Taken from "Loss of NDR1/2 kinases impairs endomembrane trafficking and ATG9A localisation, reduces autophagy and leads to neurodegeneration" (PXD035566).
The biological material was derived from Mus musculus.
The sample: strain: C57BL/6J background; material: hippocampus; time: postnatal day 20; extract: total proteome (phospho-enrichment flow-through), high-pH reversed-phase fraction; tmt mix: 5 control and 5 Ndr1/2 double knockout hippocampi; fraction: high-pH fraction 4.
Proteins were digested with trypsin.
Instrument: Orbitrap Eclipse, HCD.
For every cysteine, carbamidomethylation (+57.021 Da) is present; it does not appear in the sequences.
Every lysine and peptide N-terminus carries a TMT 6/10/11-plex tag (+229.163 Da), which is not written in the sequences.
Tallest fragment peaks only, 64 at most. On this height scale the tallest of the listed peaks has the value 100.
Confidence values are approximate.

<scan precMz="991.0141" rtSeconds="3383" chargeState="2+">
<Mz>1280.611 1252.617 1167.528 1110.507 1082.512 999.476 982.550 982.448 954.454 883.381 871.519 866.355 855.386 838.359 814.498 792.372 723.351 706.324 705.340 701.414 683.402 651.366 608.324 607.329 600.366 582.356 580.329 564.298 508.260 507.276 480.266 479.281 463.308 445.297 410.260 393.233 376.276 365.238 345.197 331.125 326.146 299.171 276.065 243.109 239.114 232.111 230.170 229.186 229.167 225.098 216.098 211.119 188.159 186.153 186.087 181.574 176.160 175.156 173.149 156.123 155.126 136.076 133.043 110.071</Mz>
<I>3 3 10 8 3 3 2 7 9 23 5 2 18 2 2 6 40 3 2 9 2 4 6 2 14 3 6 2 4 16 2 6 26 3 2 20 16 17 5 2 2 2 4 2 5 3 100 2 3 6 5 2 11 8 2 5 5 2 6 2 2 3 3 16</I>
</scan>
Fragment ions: 110.071 imm H, 133.043 imm C(cam), 136.076 imm Y, 186.087 internal QG, 211.119 internal TH-CO, 216.098 internal NT, 225.098 internal HS, 230.170 intact tag, 239.114 internal TH, 276.065 internal DC, 299.171 internal QGL, 326.146 internal THS, 331.125 internal NTD, 365.238 a1, 376.276 y1, 393.233 b1, 445.297 y2-H2O, 463.308 y2, 479.281 a2, 507.276 b2, 580.329 a3, 582.356 y3-H2O, 600.366 y3, 608.324 b3, 683.402 y4-H2O, 701.414 y4, 705.340 b4-H2O, 706.324 b4-NH3, 723.351 b4, 814.498 y5, 855.386 a5, 866.355 b5-NH3, 871.519 y6, 883.381 b5, 954.454 a6, 982.448 b6, 982.550 y7-NH3, 1082.512 a7, 1110.507 b7, 1167.528 b8, 1252.617 a9, 1280.611 b9
Proposed peptides:
- YNTDCVQGLTHSK (confidence 0.99)
Chemical formula: C79[13C]8H139N21[15N]2O27S; Monoisotopic mass: 1980.0141 Da; Mass error: -0.2 ppm; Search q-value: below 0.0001; Protein's organism: Mus musculus; Measured neutral mass: 1980.014 Da